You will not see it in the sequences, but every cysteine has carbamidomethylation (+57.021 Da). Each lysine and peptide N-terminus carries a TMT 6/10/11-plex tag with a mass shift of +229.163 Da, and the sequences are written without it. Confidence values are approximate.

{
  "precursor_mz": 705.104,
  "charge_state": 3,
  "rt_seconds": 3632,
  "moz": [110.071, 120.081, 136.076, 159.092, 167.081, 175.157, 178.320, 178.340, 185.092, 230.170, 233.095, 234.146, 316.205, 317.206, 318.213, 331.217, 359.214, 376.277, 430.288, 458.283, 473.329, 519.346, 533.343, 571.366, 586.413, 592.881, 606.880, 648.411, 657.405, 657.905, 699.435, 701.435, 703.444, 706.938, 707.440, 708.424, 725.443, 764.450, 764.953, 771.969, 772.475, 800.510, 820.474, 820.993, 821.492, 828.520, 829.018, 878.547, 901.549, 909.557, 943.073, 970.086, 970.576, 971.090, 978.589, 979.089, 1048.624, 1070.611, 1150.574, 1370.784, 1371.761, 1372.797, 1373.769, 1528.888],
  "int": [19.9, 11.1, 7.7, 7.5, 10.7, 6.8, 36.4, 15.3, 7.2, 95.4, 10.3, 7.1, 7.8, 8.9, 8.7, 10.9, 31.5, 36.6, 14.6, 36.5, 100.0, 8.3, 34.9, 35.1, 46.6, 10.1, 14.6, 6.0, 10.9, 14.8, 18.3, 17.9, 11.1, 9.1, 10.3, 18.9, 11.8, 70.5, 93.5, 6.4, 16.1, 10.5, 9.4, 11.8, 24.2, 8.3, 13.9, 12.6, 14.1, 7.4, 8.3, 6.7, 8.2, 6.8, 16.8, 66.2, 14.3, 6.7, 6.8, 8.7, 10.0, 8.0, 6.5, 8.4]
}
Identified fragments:
  110.071 Imm-H
  120.081 Imm-F
  230.170 cleaved tag
  331.217 a1
  359.214 b1
  376.277 y1
  430.288 a2
  458.283 b2
  473.329 y2
  533.343 b5++
  571.366 b3
  586.413 y3
  606.880 b6++
  657.405 b7++
  657.905 b7++ isotope
  699.435 p-NH3+++
  701.435 y4
  703.444 y8++
  706.938 b8++
  707.440 b8++ isotope
  708.424 b4
  764.450 b9++
  764.953 b9++ isotope
  771.969 y9++
  800.510 y5
  820.993 b10++
  828.520 y10++
  829.018 y10++ isotope
  901.549 y6
  1048.624 y7
Ranked matches: {"EVLHKFTVDLPK": "near certain"}
Mods: only the fixed ones
Elemental formula: C91[13C]12H168N19[15N]3O24
Matched intensity: 67%
Protein: Eukaryotic peptide chain release factor subunit 1 (ETF1, P62495)
Neutral mass: 2112.290 Da
Residues the ladder does not order: none

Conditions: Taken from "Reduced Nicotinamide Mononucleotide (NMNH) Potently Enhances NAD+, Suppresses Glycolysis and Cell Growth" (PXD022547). Sample: Homo sapiens. Protease for the digest: trypsin. Spectra were acquired by HCD fragmentation; the instrument was Orbitrap Fusion Lumos.